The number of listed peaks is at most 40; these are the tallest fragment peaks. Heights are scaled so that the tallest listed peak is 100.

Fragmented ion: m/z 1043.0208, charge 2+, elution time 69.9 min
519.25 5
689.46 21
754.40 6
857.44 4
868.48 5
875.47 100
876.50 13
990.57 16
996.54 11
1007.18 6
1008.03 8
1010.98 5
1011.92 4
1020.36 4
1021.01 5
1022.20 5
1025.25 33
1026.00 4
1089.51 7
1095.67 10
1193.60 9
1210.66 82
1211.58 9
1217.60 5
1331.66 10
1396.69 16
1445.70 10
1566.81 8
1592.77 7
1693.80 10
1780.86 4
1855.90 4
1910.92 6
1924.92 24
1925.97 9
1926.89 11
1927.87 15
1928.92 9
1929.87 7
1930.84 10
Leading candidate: [+304.2071]-STFNNQVDGEGISWAR
ID confidence: very strong, 99%
Elemental formula: C84[13C]7H138N24[15N]2O30 | Precursor mass error: +1.1 ppm | Bonds covered: 11 of 15 | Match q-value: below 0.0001 | Protein's organism: Streptomyces formicae | Order not shown by the fragments: G9-E10, G11-I12, S13-A15
Explained peaks: 519.25 y4, 689.46 y6, 754.40 b4, 857.44 y8-H2O, 868.48 b5, 875.47 y8, 876.50 y8 M+1, 990.57 y9, 996.54 b6, 1089.51 y10, 1095.67 b7, 1193.60 b8-NH3, 1210.66 b8, 1211.58 b8 M+1, 1217.60 y11, 1331.66 y12, 1396.69 b10, 1445.70 y13, 1566.81 b12, 1592.77 y14, 1693.80 y15, 1910.92 b15

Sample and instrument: Species of origin: Streptomyces formicae. Enzymatic digestion was performed using trypsin. The spectra come from Orbitrap Eclipse, and fragmentation was by CID. The fragment scans are low resolution (about ±0.5 m/z).